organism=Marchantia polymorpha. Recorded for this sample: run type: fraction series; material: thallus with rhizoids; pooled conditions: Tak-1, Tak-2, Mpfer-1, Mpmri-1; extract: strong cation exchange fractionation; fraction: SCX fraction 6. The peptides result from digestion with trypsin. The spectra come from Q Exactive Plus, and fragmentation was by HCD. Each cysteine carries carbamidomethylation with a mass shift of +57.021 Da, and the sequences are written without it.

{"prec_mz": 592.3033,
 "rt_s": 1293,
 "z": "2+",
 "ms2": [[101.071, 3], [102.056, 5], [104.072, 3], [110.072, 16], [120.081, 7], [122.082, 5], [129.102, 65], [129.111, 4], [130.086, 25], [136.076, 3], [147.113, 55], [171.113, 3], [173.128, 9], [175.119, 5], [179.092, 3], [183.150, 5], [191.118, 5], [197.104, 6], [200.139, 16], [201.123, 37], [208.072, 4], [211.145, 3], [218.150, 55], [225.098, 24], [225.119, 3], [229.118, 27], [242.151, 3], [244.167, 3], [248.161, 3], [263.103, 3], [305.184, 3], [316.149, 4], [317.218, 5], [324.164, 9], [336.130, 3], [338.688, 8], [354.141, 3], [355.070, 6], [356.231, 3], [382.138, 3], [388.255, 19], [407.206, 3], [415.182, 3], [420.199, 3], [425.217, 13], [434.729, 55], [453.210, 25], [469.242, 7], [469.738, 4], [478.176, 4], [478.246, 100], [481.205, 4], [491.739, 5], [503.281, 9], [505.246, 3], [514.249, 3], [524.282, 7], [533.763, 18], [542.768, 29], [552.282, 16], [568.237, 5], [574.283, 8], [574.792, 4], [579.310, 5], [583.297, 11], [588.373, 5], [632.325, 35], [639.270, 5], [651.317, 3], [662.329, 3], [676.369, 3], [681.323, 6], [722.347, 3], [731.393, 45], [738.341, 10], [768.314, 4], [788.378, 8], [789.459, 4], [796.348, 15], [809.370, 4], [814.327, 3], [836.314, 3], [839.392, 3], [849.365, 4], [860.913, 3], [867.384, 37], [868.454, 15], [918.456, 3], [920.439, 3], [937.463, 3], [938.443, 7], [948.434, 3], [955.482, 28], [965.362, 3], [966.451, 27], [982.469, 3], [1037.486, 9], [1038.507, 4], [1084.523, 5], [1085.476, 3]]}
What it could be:
#1 VESHVEDAVAK (very high)
Mods: none
Elemental formula: C50H82N14O19
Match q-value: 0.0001
Residues the ladder does not order: none
Labelled peaks: imm(E) = 102.06 | imm(H) = 110.07 | y1-H2O = 129.10 | y1-NH3 = 130.09 | y1 = 147.11 | int. AV = 171.11 | int. SH-CO = 197.10 | y2-H2O = 200.14 | a2 = 201.12 | y2 = 218.15 | int. SH = 225.10 | b2 = 229.12 | int. AVA = 242.15 | b3 = 316.15 | y3 = 317.22 | int. SHV = 324.16 | int. ESH-H2O = 336.13 | int. ESH = 354.14 | y4 = 388.26 | int. VEDA = 415.18 | a4 = 425.22 | y8 2+ = 434.73 | b4 = 453.21 | y9-H2O 2+ = 469.24 | y9 2+ = 478.25 | int. HVED = 481.21 | y5 = 503.28 | a5 = 524.28 | y10-H2O 2+ = 533.76 | y10 2+ = 542.77 | b5 = 552.28 | precursor-H2O 2+ = 583.30 | y6 = 632.33 | b6 = 681.32 | y7 = 731.39 | b7 = 796.35 | a8 = 839.39 | b8-H2O = 849.37 | b8 = 867.38 | y8 = 868.45 | b9-H2O = 948.43 | y9 = 955.48 | b9 = 966.45 | b10 = 1037.49 | y10 = 1084.52